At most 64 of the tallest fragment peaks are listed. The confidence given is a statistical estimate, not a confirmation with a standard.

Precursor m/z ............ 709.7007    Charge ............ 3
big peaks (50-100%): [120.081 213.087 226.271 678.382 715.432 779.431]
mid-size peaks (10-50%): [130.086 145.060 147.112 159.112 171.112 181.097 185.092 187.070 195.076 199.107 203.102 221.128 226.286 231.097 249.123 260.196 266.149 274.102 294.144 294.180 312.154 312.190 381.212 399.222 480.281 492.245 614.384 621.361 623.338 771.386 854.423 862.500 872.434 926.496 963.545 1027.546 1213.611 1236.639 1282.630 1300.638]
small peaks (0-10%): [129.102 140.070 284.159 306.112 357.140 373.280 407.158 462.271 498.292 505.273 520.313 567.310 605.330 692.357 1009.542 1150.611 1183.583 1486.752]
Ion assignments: 147.112 = y1 +K; 260.196 = y2 +L; 373.280 = y3 +I; 520.313 = y4 +M[Oxidation]; 621.361 = y5 +T; 678.382 = y6 +G; 779.431 = y7 +T; 926.496 = y8 +F; 1027.546 = y9 +T; 1213.611 = y11 +GE; 1300.638 = y12 +S; 1486.752 = y14 +SV; 231.097 = b2 +ET; 129.102 = y1-H2O; 130.086 = y1-NH3; 614.384 = y6-CH4SO; 715.432 = y7-CH4SO; 381.212 = y7-H2O++; 862.500 = y8-CH4SO; 963.545 = y9-CH4SO; 1009.542 = y9-H2O; 505.273 = y9-H2O++; 1236.639 = y12-CH4SO; 1282.630 = y12-H2O; 213.087 = b2-H2O; 312.154 = b3-H2O; 623.338 = b6-H2O; 1183.583 = b12-H2O; 203.102 = a2; 145.060 = internal SG; 171.112 = internal PT-CO; 181.097 = internal PT-H2O; 187.070 = internal GE; 199.107 = internal PT; 221.128 = internal TF-CO; 249.123 = internal TF; 274.102 = internal SGE; 294.180 = internal PTL-H2O; 306.112 = internal GTM[Oxidation]; 312.190 = internal PTL; 399.222 = internal TVPT; 407.158 = internal TGTM[Oxidation]; 498.292 = internal PTLSV; 120.081 = imm(F)
Best hit: ETVPTLSVSGETFTGTM[Oxidation]ILK
How sure: confident
Alternative assignments: none found
Modifications: oxidation on M17
Molecular formula: C93H155N21O33S
Calculated monoisotopic mass: 2126.0817 Da
Share of listed intensity explained: 78%
Source protein: glutamate--tRNA ligase (CHLRE_11g467547v5, A8JF35)
Organism: Chlamydomonas reinhardtii
Precursor neutral mass: 2126.080 Da
Order not shown by the fragments: E1-T2, V3-L6, S7-V8, G10-E11

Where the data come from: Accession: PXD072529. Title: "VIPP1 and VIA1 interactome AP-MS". The study's record names Synechocystis sp. PCC 6803 and Chlamydomonas reinhardtii. Conditions of this sample: extract: co-immunoprecipitation eluate, in-gel trypsin digest. Protease for the digest: trypsin. Precursor fragmentation: HCD.